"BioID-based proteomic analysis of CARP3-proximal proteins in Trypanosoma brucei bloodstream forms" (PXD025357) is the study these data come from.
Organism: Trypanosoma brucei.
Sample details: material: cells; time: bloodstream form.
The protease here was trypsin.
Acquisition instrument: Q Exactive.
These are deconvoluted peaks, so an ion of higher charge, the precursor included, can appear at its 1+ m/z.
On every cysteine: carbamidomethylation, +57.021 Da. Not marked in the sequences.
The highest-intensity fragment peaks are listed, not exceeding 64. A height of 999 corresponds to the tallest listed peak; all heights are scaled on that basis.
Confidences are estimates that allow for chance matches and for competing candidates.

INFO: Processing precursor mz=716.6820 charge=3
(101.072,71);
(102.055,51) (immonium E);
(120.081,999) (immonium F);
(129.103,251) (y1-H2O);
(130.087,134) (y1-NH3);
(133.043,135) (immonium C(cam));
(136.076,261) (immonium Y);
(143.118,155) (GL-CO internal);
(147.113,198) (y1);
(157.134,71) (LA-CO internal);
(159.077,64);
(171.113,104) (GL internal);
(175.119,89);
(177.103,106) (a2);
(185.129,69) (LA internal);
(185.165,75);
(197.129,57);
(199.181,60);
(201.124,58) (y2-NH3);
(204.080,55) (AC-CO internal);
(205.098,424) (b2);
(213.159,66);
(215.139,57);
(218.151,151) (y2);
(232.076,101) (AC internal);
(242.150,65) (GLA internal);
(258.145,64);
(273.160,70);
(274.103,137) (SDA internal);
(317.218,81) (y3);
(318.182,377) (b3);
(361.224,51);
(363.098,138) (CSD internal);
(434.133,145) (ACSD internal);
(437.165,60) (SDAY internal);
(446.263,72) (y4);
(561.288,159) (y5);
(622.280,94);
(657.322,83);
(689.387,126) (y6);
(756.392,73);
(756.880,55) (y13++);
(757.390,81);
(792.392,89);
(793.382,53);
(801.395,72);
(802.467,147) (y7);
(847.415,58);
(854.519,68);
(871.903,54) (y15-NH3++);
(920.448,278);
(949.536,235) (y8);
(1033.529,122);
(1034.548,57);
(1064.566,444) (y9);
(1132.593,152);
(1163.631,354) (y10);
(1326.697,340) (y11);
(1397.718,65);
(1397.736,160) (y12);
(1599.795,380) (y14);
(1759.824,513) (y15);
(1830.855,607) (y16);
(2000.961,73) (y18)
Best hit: FGLACSDAYVDFLKDEVAK, probability 0.99
Elemental formula: C97H146N22O31S; Calculated mass: 2147.0245 Da; Precursor error: -0.2 ppm; Intensity explained: 80%; Backbone bonds with an ion: 18 of 18; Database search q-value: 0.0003; Observed mass: 2147.024 Da; Order taken from the database: none